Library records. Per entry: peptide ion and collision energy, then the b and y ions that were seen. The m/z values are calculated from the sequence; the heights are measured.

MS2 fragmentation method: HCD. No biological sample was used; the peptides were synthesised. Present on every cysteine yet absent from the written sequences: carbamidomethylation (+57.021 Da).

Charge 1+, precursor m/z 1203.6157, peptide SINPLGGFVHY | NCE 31
201.123 7 b2+
315.166 22 b3+
319.140 100 y2+
412.219 10 b4+
418.208 26 y3+
525.303 4 b5+
565.277 14 y4+
582.325 5 b6+
622.298 23 y5+
639.346 11 b7+
679.320 38 y6+
786.414 23 b8+
792.404 5 y7+
885.483 11 b9+
889.457 61 y8+
1003.500 18 y9+
1022.542 25 b10+
1116.584 1 y10+

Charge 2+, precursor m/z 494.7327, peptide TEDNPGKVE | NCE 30
148.060 35 y1+
231.098 66 b2+
247.129 18 y2+
265.153 5 y5++
322.174 2 y6++
346.124 23 b3+
371.672 1 b7++
375.224 9 y3+
421.206 1 b8++
432.245 10 y4+
460.167 11 b4+
529.298 100 y5+
614.242 3 b6+
643.341 22 y6+
742.337 6 b7+
758.368 52 y7+
841.405 9 b8+
887.411 7 y8+

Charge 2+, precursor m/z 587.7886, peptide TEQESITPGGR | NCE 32
175.119 35 y1+
231.098 43 b2+
232.140 3 y2+
244.135 5 y5++
359.156 19 b3+
386.215 100 y4+
472.743 7 y9++
487.262 77 y5+
488.199 8 b4+
600.346 33 y6+
687.378 86 y7+
816.421 75 y8+
944.480 40 y9+

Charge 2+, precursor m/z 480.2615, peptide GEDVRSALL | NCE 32
132.102 80 y1+
187.071 40 b2+
245.186 21 y2+
302.098 15 b3+
358.172 4 b7++
557.268 13 b5+
559.356 22 y5+
644.300 13 b6+
658.425 35 y6+
715.337 100 b7+
773.452 92 y7+
828.421 74 b8+

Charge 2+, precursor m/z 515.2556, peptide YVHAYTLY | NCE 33
182.081 100 y1+
263.139 2 b2+
295.165 8 y2+
400.198 32 b3+
471.235 29 b4+
634.298 19 b5+
735.346 24 b6+
767.372 4 y6+
848.430 8 b7+
866.441 15 y7+

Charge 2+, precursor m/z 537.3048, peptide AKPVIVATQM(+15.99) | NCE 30
166.053 100 y1+
200.139 62 b2+
294.112 30 y2+
395.159 32 y3+
466.197 45 y4+
509.345 13 b5+
565.265 27 y5+
608.413 28 b6+
679.450 14 b7+
780.498 8 b8+
874.470 28 y8+
908.556 21 b9+

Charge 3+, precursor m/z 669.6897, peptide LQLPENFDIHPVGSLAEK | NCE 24
242.150 66 b2+
355.234 22 b3+
525.801 4 y10++
604.330 1 y6+
713.870 3 y13++
778.391 2 y14++
800.451 8 y8+
826.918 100 y15++
883.460 47 y16++
937.510 3 y9+
1050.594 1 y10+

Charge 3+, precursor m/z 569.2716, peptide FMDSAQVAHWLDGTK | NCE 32
147.113 35 y1+
248.160 6 y2+
279.116 12 b2+
305.182 38 y3+
394.143 7 b3+
420.209 16 y4+
428.719 5 y7++
464.238 4 y8++
533.293 15 y5+
577.801 7 y10++
613.320 15 y11++
656.836 30 y12++
714.349 100 y13++
719.372 32 y6+
779.870 33 y14++
856.431 27 y7+
927.468 48 y8+
1026.537 30 y9+
1154.595 7 y10+

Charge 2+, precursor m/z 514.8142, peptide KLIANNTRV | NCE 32
118.086 2 y1+
242.186 11 b2+
274.187 1 y2+
355.270 10 b3+
375.235 2 y3+
394.225 1 y7++
426.307 4 b4+
489.278 8 y4+
603.321 23 y5+
674.358 68 y6+
787.442 100 y7+
900.526 50 y8+

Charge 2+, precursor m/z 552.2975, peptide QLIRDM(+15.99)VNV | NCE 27
118.086 20 y1+
232.129 100 y2+
242.150 33 b2+
331.198 8 y3+
355.234 11 b3+
387.202 13 b6++
436.737 15 b7++
478.233 8 y4+
493.758 67 b8++
626.362 8 b5+
749.361 33 y6+
773.397 25 b6+
862.445 84 y7+
872.466 97 b7+
975.529 11 y8+
986.509 21 b8+

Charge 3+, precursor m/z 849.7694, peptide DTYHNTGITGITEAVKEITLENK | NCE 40
147.113 73 y1+
217.082 28 b2+
261.156 100 y2+
390.198 25 y3+
395.162 10 b7++
487.779 8 y8++
502.228 9 b9++
503.282 26 y4+
517.204 55 b4+
604.330 42 y5+
631.247 49 b5+
637.804 12 b12++
717.414 24 y6+
732.295 27 b6+
789.316 67 b7+
846.457 27 y7+
902.400 53 b8+
915.947 7 b17++
974.552 27 y8+
1003.448 11 b9+
1060.469 40 b10+
1073.620 7 y9+
1144.657 12 y10+
1173.553 14 b11+
1474.681 7 b14+

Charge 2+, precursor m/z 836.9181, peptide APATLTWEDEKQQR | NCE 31
169.097 26 b2+
175.119 11 y1+
240.134 14 b3+
303.178 10 y2+
341.182 25 b4+
431.236 13 y3+
454.266 15 b5+
555.314 10 b6+
559.331 19 y4+
559.765 7 y8++
610.289 15 y9++
666.831 11 y10++
688.374 23 y5+
717.355 32 y11++
741.393 2 b7+
752.873 8 y12++
801.400 41 y13++
803.401 27 y6+
870.436 4 b8+
932.443 46 y7+
985.463 4 b9+
1118.522 71 y8+
1219.570 100 y9+
1332.654 31 y10+
1433.702 14 y11+
1498.717 3 b13+
1504.739 17 y12+

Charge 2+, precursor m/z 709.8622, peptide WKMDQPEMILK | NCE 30
147.113 37 y1+
260.197 36 y2+
315.182 30 b2+
373.281 5 y3+
446.222 19 b3+
504.321 17 y4+
523.725 5 b8++
561.249 5 b4+
616.823 45 y10++
689.308 11 b5+
730.417 44 y6+
858.475 11 y7+
915.403 3 b7+
973.502 34 y8+
1046.443 18 b8+
1104.543 100 y9+
1159.527 29 b9+
1272.612 9 b10+